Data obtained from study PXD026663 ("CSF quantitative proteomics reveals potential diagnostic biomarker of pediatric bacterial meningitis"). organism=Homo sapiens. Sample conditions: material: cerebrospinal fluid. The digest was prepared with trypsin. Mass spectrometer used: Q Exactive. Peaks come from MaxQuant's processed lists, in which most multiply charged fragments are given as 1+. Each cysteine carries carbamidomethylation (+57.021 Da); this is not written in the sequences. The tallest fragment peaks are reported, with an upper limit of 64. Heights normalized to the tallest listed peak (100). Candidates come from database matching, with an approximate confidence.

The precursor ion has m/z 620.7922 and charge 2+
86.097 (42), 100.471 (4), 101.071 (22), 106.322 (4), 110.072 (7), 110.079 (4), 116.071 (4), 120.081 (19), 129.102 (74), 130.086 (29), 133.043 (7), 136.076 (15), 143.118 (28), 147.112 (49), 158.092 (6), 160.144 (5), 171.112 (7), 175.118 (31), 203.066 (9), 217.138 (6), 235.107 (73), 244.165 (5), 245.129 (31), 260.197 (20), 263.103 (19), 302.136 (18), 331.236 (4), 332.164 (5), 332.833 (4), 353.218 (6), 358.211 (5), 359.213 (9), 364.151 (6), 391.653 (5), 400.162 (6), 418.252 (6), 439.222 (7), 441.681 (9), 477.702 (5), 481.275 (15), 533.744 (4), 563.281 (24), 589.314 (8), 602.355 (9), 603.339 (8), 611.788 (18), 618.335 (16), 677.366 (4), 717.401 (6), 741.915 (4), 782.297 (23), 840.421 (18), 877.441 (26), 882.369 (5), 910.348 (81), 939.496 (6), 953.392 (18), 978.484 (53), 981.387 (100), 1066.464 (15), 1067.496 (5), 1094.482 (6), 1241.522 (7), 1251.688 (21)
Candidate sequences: no peptide assigned
Precursor neutral mass: 1239.570 Da